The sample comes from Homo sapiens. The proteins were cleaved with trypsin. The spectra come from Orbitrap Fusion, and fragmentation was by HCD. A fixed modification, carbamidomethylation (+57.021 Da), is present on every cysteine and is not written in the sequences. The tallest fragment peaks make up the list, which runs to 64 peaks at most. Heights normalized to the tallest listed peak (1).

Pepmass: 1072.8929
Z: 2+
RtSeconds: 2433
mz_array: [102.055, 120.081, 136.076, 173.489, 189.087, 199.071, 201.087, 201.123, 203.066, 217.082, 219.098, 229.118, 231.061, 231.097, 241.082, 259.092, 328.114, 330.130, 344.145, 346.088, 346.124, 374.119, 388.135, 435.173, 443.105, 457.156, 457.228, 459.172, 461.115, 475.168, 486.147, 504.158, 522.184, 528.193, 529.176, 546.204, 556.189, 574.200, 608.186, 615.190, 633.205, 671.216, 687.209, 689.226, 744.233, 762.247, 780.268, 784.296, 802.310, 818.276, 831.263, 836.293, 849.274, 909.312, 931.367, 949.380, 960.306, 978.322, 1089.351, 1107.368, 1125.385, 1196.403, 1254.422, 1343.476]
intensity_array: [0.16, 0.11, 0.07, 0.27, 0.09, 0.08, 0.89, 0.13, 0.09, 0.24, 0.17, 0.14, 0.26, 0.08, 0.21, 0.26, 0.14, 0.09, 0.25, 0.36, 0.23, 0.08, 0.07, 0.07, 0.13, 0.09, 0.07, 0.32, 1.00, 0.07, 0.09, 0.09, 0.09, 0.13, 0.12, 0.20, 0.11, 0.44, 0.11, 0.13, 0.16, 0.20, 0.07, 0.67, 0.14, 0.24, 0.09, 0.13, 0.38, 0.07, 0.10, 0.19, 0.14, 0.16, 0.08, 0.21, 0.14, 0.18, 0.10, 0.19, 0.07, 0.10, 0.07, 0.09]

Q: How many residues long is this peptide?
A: It contains 19 residues.

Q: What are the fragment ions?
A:
219.10  y2 +EA
435.17  y4 +SE
1196.40  y11
1343.48  y12 +F
231.06  b2 +DD
346.09  b3 +D
461.12  b4 +D
574.20  b5 +I
689.23  b6 +D
802.31  b7 +L
949.38  b8 +F
201.09  y2-H2O
330.13  y3-H2O
546.20  y5-H2O
443.11  b4-H2O
556.19  b5-H2O
671.22  b6-H2O
784.30  b7-H2O
931.37  b8-H2O
203.07  a2
189.09  internal ES-CO
199.07  internal ES-H2O
201.12  internal DI-CO
217.08  internal ES
229.12  internal DI
231.10  internal EE-CO
241.08  internal EE-H2O
259.09  internal EE
328.11  internal EES-H2O
344.15  internal DDI
346.12  internal EES
374.12  internal DEE
388.14  internal EEE
457.23  internal DIDL
459.17  internal DDDI
475.17  internal EEES
102.06  imm. E
120.08  imm. F

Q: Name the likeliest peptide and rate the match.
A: DDDDIDLFGSDDEEESEEA
Estimated probability: 99%

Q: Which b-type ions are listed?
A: b2, b3, b4, b5, b6, b7 and b8.

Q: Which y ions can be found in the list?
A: y2, y4, y11 and y12.

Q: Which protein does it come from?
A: Elongation factor 1-beta (EEF1B2, P24534), residues 97 to 115.

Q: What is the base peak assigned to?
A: You are looking at b4 at m/z 461.115, which corresponds to the first 4 residues (DDDD), charge 1+.